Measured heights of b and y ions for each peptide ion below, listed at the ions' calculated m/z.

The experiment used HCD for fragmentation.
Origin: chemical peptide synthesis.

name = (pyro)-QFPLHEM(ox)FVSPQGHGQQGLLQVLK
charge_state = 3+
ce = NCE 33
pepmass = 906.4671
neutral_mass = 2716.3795
147.113;91 y1
244.166;12 y4++
260.197;100 y2
356.160;29 b3
359.265;36 y3
469.245;7 b4
487.324;27 y4
600.408;23 y5
606.303;51 b5
608.279;8 b10++
610.859;14 y11++
639.370;18 y12++
735.346;46 b6
751.926;18 y14++
770.513;22 y7
795.442;27 y15++
817.875;8 b14++
846.385;13 b15++
882.381;23 b7
1002.955;22 b18++
1029.450;23 b8
1059.497;18 b19++
1083.652;29 y10
1128.518;25 b9
1215.550;19 b10
1277.732;13 y12

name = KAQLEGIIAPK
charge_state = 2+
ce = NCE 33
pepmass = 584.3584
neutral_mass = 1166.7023
147.113;26 y1
200.139;11 b2
244.166;100 y2
315.203;26 y3
328.198;6 b3
428.287;11 y4
441.282;5 b4
570.325;8 b5
598.392;14 y6
627.346;6 b6
727.435;14 y7
740.430;34 b7
840.519;17 y8
853.514;18 b8
924.551;29 b9
968.578;14 y9
1039.615;25 y10

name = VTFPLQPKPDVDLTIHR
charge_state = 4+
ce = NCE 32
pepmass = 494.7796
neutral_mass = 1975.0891
156.593;2 y2++
175.119;29 y1
176.108;2 y4+++
201.123;55 b2
213.135;6 y3++
252.145;2 y6+++
263.658;11 y4++
312.178;32 y2
320.200;15 y5++
355.861;1 y9+++
377.714;4 y6++
425.262;47 y3
427.248;5 y7++
445.245;4 b4
473.597;1 y12+++
511.291;5 y13+++
526.310;83 y4
533.288;47 y9++
543.642;100 y14+++
558.329;1 b5
592.665;39 y15+++
597.336;15 y10++
611.845;2 b11++
626.348;2 y16+++
639.394;41 y5
645.862;81 y11++
669.359;2 b12++
709.891;11 y12++
754.421;35 y6
766.433;29 y13++
776.424;5 b14++
814.960;62 y14++
853.489;14 y7
968.516;6 y8
1065.569;65 y9
1193.664;3 y10
1290.716;21 y11

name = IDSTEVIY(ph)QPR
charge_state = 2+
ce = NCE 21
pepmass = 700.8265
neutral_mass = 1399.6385
175.119;4 y1
229.118;15 b2
272.172;20 y2
316.150;8 b3
400.230;14 y3
417.198;12 b4
492.731;1 y7++
543.255;5 y8++
546.241;26 b5
586.771;17 y9++
643.260;69 y4
645.309;37 b6
756.344;100 y5
758.393;18 b7
855.412;69 y6
984.455;24 y7
1001.423;5 b8
1085.503;10 y8
1129.481;7 b9
1172.535;14 y9
1287.562;6 y10

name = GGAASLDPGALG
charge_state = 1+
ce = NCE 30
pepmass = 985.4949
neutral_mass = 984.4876
186.087;9 b3
189.123;3 y2
257.124;11 b4
260.160;2 y3
317.182;2 y4
344.156;7 b5
414.235;100 y5
457.241;3 b6
529.262;8 y6
572.267;8 b7
726.342;3 b9
797.379;20 b10
910.463;8 b11

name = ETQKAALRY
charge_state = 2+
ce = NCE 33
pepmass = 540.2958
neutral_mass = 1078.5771
182.081;7 y1
231.098;3 b2
338.182;6 y2
359.156;2 b3
361.221;8 y6++
425.251;5 y7++
449.759;22 b8++
451.266;11 y3
475.775;16 y8++
522.303;50 y4
558.288;3 b5
593.341;100 y5
721.436;56 y6
849.494;21 y7
950.542;1 y8

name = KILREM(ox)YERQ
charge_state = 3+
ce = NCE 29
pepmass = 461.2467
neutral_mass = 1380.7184
147.076;2 y1
242.186;2 b2
303.178;3 y2
432.220;2 y3
514.235;5 y7++
570.777;92 y8++
627.319;100 y9++

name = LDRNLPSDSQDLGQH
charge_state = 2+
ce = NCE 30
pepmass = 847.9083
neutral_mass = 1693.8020
156.077;100 y1
284.135;10 y2
341.157;31 y3
454.241;32 y4
499.262;9 b4
612.346;28 b5
621.291;10 b11++
733.853;15 y13++
784.358;23 y7
911.458;37 b8
1083.470;23 y10
1126.549;11 b10
1241.576;48 b11
1354.660;13 b12
1411.681;11 b13
1539.740;34 b14

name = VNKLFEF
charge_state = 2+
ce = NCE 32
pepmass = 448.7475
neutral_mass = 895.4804
166.086;100 y1
214.119;11 b2
295.129;7 y2
342.214;12 b3
455.298;16 b4
555.281;7 y4
602.366;11 b5
683.376;25 y5
731.409;7 b6
797.419;34 y6